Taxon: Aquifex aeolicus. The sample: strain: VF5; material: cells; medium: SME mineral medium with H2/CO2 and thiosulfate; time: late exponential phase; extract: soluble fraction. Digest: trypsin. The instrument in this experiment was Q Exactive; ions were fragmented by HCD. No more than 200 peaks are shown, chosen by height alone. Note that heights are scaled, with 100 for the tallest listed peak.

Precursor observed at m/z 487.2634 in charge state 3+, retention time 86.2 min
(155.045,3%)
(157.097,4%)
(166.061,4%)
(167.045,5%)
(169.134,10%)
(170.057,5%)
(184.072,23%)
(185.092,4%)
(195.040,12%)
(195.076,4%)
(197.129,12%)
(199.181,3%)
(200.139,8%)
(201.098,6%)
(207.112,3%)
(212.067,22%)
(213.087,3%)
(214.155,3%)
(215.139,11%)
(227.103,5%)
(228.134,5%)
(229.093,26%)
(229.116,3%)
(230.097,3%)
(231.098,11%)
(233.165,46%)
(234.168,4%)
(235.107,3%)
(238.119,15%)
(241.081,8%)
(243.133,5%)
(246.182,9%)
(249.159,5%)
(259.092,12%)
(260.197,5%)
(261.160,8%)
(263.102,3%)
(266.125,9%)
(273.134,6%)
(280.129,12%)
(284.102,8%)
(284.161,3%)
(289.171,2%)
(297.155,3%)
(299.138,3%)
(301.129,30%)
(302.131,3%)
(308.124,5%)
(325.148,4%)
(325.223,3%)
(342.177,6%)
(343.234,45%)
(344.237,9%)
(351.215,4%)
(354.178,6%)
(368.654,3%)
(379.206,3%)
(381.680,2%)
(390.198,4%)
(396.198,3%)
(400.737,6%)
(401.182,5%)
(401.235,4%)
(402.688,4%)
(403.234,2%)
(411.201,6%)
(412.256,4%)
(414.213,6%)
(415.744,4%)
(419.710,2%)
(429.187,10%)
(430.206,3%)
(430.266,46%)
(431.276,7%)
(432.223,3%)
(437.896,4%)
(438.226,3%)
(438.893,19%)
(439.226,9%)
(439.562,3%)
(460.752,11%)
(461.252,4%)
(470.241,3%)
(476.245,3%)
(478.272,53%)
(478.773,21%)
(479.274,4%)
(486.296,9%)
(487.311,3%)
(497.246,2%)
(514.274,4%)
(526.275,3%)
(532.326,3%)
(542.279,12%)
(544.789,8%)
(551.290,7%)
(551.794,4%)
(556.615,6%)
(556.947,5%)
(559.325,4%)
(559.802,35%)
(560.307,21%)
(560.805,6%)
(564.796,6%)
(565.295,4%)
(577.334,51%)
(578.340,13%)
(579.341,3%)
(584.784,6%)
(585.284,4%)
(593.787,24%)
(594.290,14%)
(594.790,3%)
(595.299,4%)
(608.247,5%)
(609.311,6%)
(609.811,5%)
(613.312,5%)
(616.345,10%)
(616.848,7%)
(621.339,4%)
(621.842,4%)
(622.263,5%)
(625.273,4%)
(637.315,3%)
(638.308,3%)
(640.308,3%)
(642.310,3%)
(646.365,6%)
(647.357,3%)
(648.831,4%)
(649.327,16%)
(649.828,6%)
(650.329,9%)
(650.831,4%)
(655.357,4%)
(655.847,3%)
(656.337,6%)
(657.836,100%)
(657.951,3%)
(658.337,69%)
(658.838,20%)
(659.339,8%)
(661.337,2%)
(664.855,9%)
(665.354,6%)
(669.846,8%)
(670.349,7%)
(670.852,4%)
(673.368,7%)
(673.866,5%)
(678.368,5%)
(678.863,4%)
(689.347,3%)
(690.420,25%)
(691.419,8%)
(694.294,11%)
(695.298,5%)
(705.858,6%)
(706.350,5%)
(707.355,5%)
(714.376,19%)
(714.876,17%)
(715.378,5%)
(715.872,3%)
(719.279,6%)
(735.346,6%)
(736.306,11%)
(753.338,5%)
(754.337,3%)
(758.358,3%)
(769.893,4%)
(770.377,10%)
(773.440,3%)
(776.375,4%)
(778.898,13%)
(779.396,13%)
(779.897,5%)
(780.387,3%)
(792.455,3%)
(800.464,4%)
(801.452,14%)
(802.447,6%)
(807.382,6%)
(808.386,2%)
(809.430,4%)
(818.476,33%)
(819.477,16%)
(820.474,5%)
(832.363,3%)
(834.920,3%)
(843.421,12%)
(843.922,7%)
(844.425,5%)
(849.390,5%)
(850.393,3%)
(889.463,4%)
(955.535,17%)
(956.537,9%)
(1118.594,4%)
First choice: NNLYHQIFSPVK 99%
Elemental formula: C68H102N18O18
Calculated mass: 1458.7619 Da
Error: +4.4 ppm
Share of listed intensity explained: 36%
Bonds covered: 10 of 11
Neutral mass: 1458.768 Da
Labelled peaks: [(478.272, "y8++"), (577.334, "y5+"), (430.266, "y4+"), (343.234, "y3+"), (559.802, "y9++"), (818.476, "y7+"), (229.093, "b2+"), (690.420, "y6+"), (212.067, "b2-NH3+"), (560.307, "y9++ 13C"), (478.773, "y8++ 13C"), (955.535, "y8+"), (819.477, "y7+ 13C"), (801.452, "y7-NH3+"), (578.340, "y5+ 13C"), (616.345, "y10++"), (429.187, "int(YHQ)"), (956.537, "y8+ 13C"), (246.182, "y2+"), (664.855, "y11-NH3++"), (344.237, "y3+ 13C"), (691.419, "y6+ 13C"), (673.368, "y11++"), (616.848, "y10++ 13C"), (551.290, "y9-NH3++"), (560.805, "y9++ 13C2"), (414.213, "int(LYH)"), (342.177, "b3+"), (201.098, "a2+"), (400.737, "y7-H2O++"), (665.354, "y11-NH3++ 13C"), (753.338, "b6-NH3+"), (673.866, "y11++ 13C"), (820.474, "y7+ 13C2"), (1118.594, "y9+"), (412.256, "y4-H2O+"), (479.274, "y8++ 13C2"), (625.273, "b5-NH3+"), (800.464, "y7-H2O+"), (325.148, "b3-NH3+"), (401.235, "y7-H2O++ 13C"), (551.794, "y9-NH3++ 13C"), (559.325, "y5-H2O+"), (325.223, "y3-H2O+"), (526.275, "int(HQIF)"), (379.206, "int(HQI)"), (284.161, "int(SPV)"), (230.097, "b2+ 13C"), (754.337, "b6-NH3+ 13C"), (579.341, "y5+ 13C2"), (289.171, "y5++")]